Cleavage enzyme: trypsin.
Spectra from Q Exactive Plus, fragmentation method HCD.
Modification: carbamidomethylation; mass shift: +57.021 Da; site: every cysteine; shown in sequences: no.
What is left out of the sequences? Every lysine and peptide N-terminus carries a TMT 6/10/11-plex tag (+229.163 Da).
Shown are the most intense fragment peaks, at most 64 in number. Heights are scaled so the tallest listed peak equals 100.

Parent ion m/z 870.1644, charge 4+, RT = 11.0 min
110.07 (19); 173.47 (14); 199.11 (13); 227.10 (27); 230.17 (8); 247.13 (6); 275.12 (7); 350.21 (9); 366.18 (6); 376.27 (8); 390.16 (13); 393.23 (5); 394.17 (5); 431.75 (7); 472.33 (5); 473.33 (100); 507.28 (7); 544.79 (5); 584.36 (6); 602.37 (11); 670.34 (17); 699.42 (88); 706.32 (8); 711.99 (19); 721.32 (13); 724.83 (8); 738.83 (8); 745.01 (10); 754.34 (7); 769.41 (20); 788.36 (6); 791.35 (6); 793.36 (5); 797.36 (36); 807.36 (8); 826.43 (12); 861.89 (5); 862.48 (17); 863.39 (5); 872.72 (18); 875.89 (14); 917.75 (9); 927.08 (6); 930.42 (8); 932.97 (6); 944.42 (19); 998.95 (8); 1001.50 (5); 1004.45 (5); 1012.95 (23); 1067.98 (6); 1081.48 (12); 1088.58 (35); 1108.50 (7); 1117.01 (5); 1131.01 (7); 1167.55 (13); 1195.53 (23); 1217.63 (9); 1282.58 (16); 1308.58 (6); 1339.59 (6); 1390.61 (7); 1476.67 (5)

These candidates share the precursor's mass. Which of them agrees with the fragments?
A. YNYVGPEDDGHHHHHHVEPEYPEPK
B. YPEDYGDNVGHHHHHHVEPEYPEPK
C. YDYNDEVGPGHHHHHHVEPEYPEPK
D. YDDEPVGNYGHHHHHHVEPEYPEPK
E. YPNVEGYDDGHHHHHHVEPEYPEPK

Best fit: A
Matched b and y ions stand at 35 for A, 30 for B, 30 for C, 30 for D and 31 for E.

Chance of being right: 99%
Explained peaks:
mz,ion
110.07,Imm-H
199.11,internal-PE-CO
227.10,internal-PE
230.17,intact tag
247.13,internal-HH-CO
275.12,internal-HH
350.21,y4++
366.18,internal-HVE
376.27,y1
390.16,internal-PEY
393.23,b1
431.75,y5++
473.33,y2
507.28,b2
544.79,y7++
584.36,y3-H2O
602.37,y3
670.34,b3
699.42,y4
721.32,b16+++
738.83,b11++
754.34,b17+++
769.41,b4
797.36,b18+++
807.36,b12++
826.43,b5
862.48,y5
872.72,b20+++
875.89,b13++
927.08,b21+++
932.97,y13++
944.42,b14++
1001.50,y14++
1012.95,b15++
1081.48,b16++
1088.58,y7
1131.01,b17++
1167.55,b8
1195.53,b18++
1217.63,y8
1282.58,b9
1308.58,b20++
1339.59,b10
1476.67,b11